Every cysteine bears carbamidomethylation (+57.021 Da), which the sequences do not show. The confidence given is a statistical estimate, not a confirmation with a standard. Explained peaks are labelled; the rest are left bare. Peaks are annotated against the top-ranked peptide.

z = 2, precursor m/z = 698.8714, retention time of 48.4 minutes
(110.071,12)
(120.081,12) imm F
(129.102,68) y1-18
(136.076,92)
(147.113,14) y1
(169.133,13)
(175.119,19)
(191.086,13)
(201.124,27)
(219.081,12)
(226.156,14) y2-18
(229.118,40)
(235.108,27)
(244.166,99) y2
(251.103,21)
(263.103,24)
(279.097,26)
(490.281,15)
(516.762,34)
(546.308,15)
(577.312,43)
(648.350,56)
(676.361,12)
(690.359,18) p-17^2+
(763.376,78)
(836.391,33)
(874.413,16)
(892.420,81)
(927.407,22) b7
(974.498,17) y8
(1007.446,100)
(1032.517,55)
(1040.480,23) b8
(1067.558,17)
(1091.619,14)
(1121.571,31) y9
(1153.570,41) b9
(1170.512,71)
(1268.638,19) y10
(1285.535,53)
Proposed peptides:
#1 KFFTQCDILPK (secure, 99%)
Calculated monoisotopic mass: 1395.7221 Da; Matched intensity: 27%; Cleavages seen: 7 of 10; Taxon: Mus musculus; Stretches of unproven order: T4-D7

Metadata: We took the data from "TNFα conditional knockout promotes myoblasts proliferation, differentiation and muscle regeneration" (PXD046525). The sample derives from Mus musculus. Sample conditions: material: primary myoblasts; genotype: floxed control (Tnf flox); time: 2 days differentiation; extract: cytoplasmic protein fraction. The protease used was trypsin. Spectra were recorded on Orbitrap Exploris 480 using HCD fragmentation.